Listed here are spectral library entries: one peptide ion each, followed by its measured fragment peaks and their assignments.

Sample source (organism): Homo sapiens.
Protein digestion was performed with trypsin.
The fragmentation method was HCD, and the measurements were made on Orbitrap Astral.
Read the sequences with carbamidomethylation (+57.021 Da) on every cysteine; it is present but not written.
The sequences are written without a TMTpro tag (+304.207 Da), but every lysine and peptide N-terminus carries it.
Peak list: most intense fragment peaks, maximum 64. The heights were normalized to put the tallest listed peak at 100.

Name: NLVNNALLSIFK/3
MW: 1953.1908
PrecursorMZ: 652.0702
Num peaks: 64
110.071 22
120.081 35 imm. F
145.145 14
158.087 12
160.054 12
167.091 22
201.124 20
223.084 15
229.093 15
235.162 18
245.671 19
300.131 18 internal NNA
316.207 91
350.155 20
352.189 19
353.220 14
358.165 13
358.692 26
361.728 34
373.231 30
379.207 26
407.739 13
419.302 15
425.175 17
425.208 28
429.747 24
430.252 26
446.724 25
451.320 44 y1
465.768 84
513.265 11
533.323 24
568.260 14
578.851 34
582.398 17
598.386 100 y2
604.847 19
606.261 13
614.381 14 b3-NH3
631.407 90 b3
637.386 30
655.280 12
663.397 27
687.470 19
703.448 33
711.473 69 y3
718.151 30
744.428 27
745.454 38 b4
748.409 16
766.429 11
772.388 28
785.460 12
793.453 13
798.506 17 y4
859.492 18 b5
888.001 17
902.538 16 a6
930.540 55 b6
1043.617 19 b7
1121.637 31
1197.617 14
1252.656 12
1320.724 13
Confidence: secure

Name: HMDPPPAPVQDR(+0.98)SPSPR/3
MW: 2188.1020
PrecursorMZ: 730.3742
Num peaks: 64
169.134 12 internal PV-CO
195.112 21 internal PP
197.127 18 internal PV
207.642 11
230.171 10
255.147 9 y2-NH3
266.150 13 internal PPA
305.215 8 whole tag
321.670 16
344.171 15
344.674 100 b3(2+)
363.205 10
393.199 45 b4(2+)
414.277 11 a1
436.743 10
441.727 8 b5(2+)
442.276 21 b1
456.255 35 y4
464.765 9
472.732 8
490.248 9 b6(2+)
533.806 9
543.288 17 y5
549.292 11
573.312 14 b2
591.836 10
623.829 9 b9(2+)
632.838 10
657.362 9
657.861 9
659.373 21
663.600 14
663.856 25
683.346 18 y6-NH3
688.338 71 b3
700.372 17 y6
702.871 11 y13(2+)
722.364 8
743.396 8
751.387 8 y14(2+)
751.897 16
781.418 8
785.395 20 b4
826.812 8
834.453 10
849.422 10
883.420 12
900.451 14
901.471 14
913.532 8
926.448 14
943.464 8 y8
982.511 8
1096.570 24
1122.554 14 y10-NH3
1139.580 14 y10
1154.670 8
1264.655 10
1288.598 8
1290.644 19 y12-NH3
1299.607 11
1307.661 11 y12
1362.724 14
1371.699 9
Confidence: probable

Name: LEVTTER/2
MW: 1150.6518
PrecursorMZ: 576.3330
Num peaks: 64
110.071 18
112.087 17 imm. R-NH3
115.086 8
158.093 17 y1-NH3
175.119 70 y1
231.100 9
233.180 8
238.118 34
266.113 14
269.125 13
286.157 20
287.136 15 y2-NH3
305.215 15 whole tag
314.172 11
315.170 8
365.228 14
388.186 8 y3-NH3
405.210 13 y3
406.262 17
418.296 14 b1
433.269 12
451.327 22
453.751 13
459.255 8
468.277 9
479.969 11
489.230 11 y4-NH3
505.291 45
506.259 7 y4
522.354 9
547.338 16 b2
548.334 23
554.319 17
557.280 13
596.369 8
605.321 52 y5
609.567 12
615.073 18
646.406 28 b3
646.861 26
664.419 11
707.286 12
734.365 21 y6
741.392 14
747.453 12 b4
772.421 19
786.466 7
806.737 12
848.498 10 b5
919.486 12
932.476 8
932.965 9
946.500 8
972.501 10
973.493 24
977.543 9 b6
979.516 16
989.520 31
990.522 58
991.523 98
994.538 31
995.535 35
996.545 100
1023.561 12
Confidence: secure

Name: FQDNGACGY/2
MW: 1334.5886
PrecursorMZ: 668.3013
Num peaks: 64
116.017 14
136.075 53 imm. Y
145.043 5
165.054 10
172.071 6 internal NG
175.120 11
182.080 25 y1
185.056 5
190.064 10 internal CG-CO
193.097 21
198.088 5
200.048 4
218.059 32 internal CG
227.067 6
230.076 9 internal DN
230.170 6
236.070 5
239.102 28 y2
276.681 5
287.100 4 internal DNG
290.673 13
305.215 13 whole tag
323.098 6
335.096 5
349.182 5
366.702 4
380.118 9
381.123 16 y3-H2O
382.700 9
397.147 4
398.128 7
399.133 27 y3
405.207 12
424.288 13 a1
424.714 13
425.207 5
433.719 100
437.233 6
451.296 8
452.282 80 b1
459.267 4
469.309 11
552.345 10 a2
580.341 44 b2
597.367 5
659.297 5 precursor-H2O(2+)
659.346 4
663.038 4
678.342 5 b3-NH3
695.368 48 b3
764.882 4
809.410 16 b4
834.482 5
838.431 4 a5
848.416 12 b5-H2O
866.431 65 b5
870.960 4
892.453 11
909.476 29 a6
911.967 4
937.470 26 b6
938.492 4
1242.610 5
1572.805 4
Confidence: secure

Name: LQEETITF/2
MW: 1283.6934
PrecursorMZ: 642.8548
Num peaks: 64
110.071 35
120.081 38 imm. F
154.149 10
166.086 30 y1
187.145 14
195.075 15
213.087 17
215.138 11
221.639 16
230.172 13
249.122 12 y2-H2O
259.093 12
267.135 36 y2
323.223 24
324.124 17
338.202 20
373.228 10
418.301 35 b1
444.244 12
453.245 15
458.192 10
495.628 14
500.789 15
541.889 16
546.355 35 b2
560.313 9
564.409 9
581.302 16
585.361 12
589.276 17
597.363 24
597.879 10
625.398 30
628.712 37
634.387 25
639.129 42
660.420 10
670.338 9
675.403 100 b3
726.433 20
729.943 11
737.497 11
752.448 13
758.184 43
798.355 9
804.443 30 b4
808.944 23
814.452 10
859.488 9
861.462 10
861.515 15
877.491 19 a5
887.482 43 b5-H2O
905.488 89 b5
1000.575 13 b6-H2O
1017.771 48
1037.589 10
1139.652 18
1171.501 10
1192.674 14
1285.600 13
1360.752 13
1365.872 14
1873.781 10
Confidence: secure

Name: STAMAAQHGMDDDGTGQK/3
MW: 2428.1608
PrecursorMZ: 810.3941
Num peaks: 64
110.071 31 imm. H
173.067 4
209.140 5
221.104 7
230.171 15
305.214 12 whole tag
348.190 5
392.250 15 b1
433.276 7
434.300 6 y1-NH3
441.163 6
451.316 6 y1
460.153 5
478.278 8
493.297 6 b2
535.120 5
564.332 20 b3
566.308 13
580.294 6 b9(2+)
594.307 14
595.301 13
612.820 9
645.320 5
665.343 7
666.334 10
695.372 17 b4
703.327 13 b11(2+)
711.841 8
714.341 7
714.857 7
723.364 53
750.422 5
764.388 5
766.408 33 b5
768.891 7
772.898 5
780.397 5
781.404 6
782.403 100
790.732 13
792.384 12
794.470 5 y5
802.926 4
808.429 6
837.445 15 b6
845.449 7
854.467 6
871.950 5
893.891 5
909.420 5
948.433 5
965.511 7 b7
971.521 5
983.541 5
1006.381 5
1024.518 5 y7
1083.985 5
1122.501 8 y8-NH3
1122.599 4
1135.017 6
1170.497 4
1197.152 9
1458.781 7
1462.702 6
Confidence: secure